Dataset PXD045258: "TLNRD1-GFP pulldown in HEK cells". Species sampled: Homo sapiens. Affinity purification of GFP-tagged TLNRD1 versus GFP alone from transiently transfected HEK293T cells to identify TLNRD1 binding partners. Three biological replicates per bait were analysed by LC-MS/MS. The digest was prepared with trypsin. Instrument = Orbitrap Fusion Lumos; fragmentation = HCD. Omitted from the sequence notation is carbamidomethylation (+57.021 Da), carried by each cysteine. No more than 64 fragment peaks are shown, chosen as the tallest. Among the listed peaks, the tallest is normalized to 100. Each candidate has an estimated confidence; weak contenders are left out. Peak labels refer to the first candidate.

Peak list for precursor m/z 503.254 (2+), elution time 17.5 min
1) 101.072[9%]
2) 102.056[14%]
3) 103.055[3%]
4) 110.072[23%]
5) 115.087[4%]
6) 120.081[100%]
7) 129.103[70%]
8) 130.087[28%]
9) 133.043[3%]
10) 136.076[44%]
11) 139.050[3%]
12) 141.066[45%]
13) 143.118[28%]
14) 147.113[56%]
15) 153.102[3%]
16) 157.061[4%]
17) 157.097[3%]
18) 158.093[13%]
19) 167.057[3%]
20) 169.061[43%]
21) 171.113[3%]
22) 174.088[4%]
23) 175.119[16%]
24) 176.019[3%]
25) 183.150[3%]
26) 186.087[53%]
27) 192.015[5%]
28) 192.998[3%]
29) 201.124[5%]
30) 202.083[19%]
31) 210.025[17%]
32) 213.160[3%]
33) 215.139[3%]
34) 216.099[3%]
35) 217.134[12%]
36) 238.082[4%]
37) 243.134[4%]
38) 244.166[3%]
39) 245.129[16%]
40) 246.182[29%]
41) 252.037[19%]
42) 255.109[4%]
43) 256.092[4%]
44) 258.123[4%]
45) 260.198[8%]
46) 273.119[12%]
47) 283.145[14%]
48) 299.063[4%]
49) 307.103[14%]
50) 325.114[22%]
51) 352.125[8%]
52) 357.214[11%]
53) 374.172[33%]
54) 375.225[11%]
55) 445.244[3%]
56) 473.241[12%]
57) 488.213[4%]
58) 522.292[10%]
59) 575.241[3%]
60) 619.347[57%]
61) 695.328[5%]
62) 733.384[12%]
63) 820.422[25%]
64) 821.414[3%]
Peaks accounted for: y1+ +K 147.11; y2+ +V 246.18; y3+ +E 375.23; y4+ +F 522.29; y5+ +P 619.35; y6+ +N 733.38; y7+ +S 820.42; b2+ +AN 186.09; b3+ +S 273.12; y1-H2O+ 129.10; y1-NH3+ 130.09; y3-H2O+ 357.21; b2-NH3+ 169.06; b3-H2O+ 255.11; b3-NH3+ 256.09; a2+ 158.09; internal NS-CO 174.09; internal NS 202.08; internal PF-CO 217.13; internal PF 245.13; internal PFE 374.17; internal PFEV 473.24; internal NPFE 488.21; imm. E 102.06; imm. F 120.08
Candidate: ANSNPFEVK, 0.99
Formula: C44H68N12O15; Calculated monoisotopic mass: 1004.4927 Da; Share of listed intensity explained: 65%; Bond coverage: 7 of 8; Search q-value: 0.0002; Protein match: Nucleolar protein 14 (NOP14, P78316); Species: Homo sapiens; Precursor neutral mass: 1004.493 Da